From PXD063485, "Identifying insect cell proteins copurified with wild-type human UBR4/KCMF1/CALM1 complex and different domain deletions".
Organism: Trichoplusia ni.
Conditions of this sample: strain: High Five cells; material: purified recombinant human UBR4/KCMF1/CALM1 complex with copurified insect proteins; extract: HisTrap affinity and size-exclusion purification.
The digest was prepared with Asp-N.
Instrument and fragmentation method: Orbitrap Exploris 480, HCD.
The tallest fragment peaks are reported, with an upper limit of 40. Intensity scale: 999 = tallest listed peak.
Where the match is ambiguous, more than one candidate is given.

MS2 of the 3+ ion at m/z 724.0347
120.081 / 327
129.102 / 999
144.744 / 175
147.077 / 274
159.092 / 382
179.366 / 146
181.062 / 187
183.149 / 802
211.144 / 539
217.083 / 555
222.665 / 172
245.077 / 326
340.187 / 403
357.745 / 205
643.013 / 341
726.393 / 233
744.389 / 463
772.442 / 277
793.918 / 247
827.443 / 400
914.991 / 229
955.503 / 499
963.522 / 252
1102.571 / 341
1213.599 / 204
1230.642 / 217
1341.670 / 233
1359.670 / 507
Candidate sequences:
- DEPLEVKEQFQTFRLYQ, probability 99%
Monoisotopic mass: 2169.0742 Da
Mass error: +3.7 ppm
Explained intensity: 71%
Bonds covered: 11 of 16
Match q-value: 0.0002
From protein: Sin3 histone deacetylase corepressor complex component SDS3 isoform X1 (LOC113508796, A0A7E5X3A2)
Matched peaks: 120.081 is F immonium, 147.077 is y1, 183.149 is int(PL-CO), 211.144 is int(PL), 217.083 is a2, 245.077 is b2, 340.187 is int(EPL), 726.393 is y5, 744.389 is y11(2+), 793.918 is y12(2+), 827.443 is y6, 914.991 is y14(2+), 955.503 is y7, 963.522 is y15(2+), 1102.571 is y8, 1213.599 is y9-NH3, 1230.642 is y9, 1341.670 is y10-H2O, 1359.670 is y10